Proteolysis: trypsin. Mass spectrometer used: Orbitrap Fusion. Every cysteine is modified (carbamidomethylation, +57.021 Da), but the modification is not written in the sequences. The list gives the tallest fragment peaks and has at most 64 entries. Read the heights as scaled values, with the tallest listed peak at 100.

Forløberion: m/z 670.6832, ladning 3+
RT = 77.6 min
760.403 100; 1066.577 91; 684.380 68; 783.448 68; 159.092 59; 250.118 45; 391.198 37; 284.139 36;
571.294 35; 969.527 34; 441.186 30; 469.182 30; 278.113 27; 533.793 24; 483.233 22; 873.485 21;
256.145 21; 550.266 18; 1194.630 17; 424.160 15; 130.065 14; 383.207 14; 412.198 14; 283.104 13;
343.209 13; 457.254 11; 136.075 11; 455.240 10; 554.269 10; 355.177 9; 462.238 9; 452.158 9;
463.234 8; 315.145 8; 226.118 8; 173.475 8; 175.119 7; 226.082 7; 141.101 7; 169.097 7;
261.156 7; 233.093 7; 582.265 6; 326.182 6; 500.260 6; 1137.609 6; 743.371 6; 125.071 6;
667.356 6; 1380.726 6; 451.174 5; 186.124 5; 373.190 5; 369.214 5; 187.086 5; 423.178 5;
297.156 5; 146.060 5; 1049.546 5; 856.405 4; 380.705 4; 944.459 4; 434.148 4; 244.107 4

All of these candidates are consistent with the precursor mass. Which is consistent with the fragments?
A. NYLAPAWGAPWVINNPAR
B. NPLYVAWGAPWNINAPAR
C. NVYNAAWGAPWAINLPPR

The answer is NYLAPAWGAPWVINNPAR, option A. Count of matched b and y ions: 16 for A, 2 for B and 2 for C.

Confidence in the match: near certain
Matched peaks:
* 175.119 = y1
* 343.209 = y3
* 457.254 = y4
* 571.294 = y5
* 684.380 = y6
* 783.448 = y7
* 969.527 = y8
* 1066.577 = y9
* 533.793 = y9²⁺
* 1137.609 = y10
* 1194.630 = y11
* 1380.726 = y12
* 278.113 = b2
* 391.198 = b3
* 462.238 = b4
* 944.459 = b9
* 326.182 = y3-NH3
* 554.269 = y5-NH3
* 667.356 = y6-NH3
* 1049.546 = y9-NH3
* 373.190 = b3-H2O
* 856.405 = b8-NH3
* 250.118 = a2
* 141.101 = internal AP-CO
* 169.097 = internal AP
* 226.118 = internal GAP
* 244.107 = internal WG
* 256.145 = internal PW-CO
* 284.139 = internal PW
* 315.145 = internal AWG
* 355.177 = internal PAW
* 383.207 = internal PWV
* 412.198 = internal PAWG
* 483.233 = internal PAWGA
* 136.075 = Imm-Y
* 159.092 = Imm-W